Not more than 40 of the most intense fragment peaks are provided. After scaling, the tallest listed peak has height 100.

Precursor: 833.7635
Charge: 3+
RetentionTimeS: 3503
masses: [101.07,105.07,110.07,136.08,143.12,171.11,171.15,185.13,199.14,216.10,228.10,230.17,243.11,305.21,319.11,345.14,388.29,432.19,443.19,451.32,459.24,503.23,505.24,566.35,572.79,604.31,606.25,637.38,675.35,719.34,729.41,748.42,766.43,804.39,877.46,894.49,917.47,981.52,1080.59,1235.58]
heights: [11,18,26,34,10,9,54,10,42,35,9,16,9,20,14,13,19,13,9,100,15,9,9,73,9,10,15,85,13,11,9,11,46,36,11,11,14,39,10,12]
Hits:
1. VVYGGGAAEISC(+57.02)ALAVSQEADK(+304.21)	very strong, 99%
Modified residues: carbamidomethylation on C12 and a TMTpro tag on K22
Calculated monoisotopic mass: 2498.2647 Da
Precursor error: +1.6 ppm
Bond coverage: 13 of 21
Source protein: T-complex protein 1 subunit epsilon (CCT5, P48643)
Order not fixed by the main ion series: Y3-A7, S11-A13, L14-A15
Assigned peaks: 451.32 (y1) | 637.38 (y3) | 566.35 (y2) | 171.15 (a2) | 766.43 (y4) | 199.14 (b2) | 981.52 (y6) | 804.39 (b9) | 216.10 (internal-SQ) | 136.08 (imm(Y)) | 305.21 (whole tag) | 917.47 (b10) | 319.11 (internal-SC(+57.02)A) | 675.35 (b8) | 345.14 (internal-SQE) | 432.19 (internal-ISC(+57.02)A) | 1235.58 (b13) | 877.46 (y5-NH3) | 748.42 (y4-H2O) | 894.49 (y5) | 101.07 (imm(Q)) | 185.13 (internal-AL) | 604.31 (b7) | 143.12 (internal-AV-CO) | 1080.59 (y7) | 171.11 (internal-AV) | 243.11 (internal-GGGA)

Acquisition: Sample from Homo sapiens. The peptides result from digestion with trypsin. Measured on Q Exactive (HCD).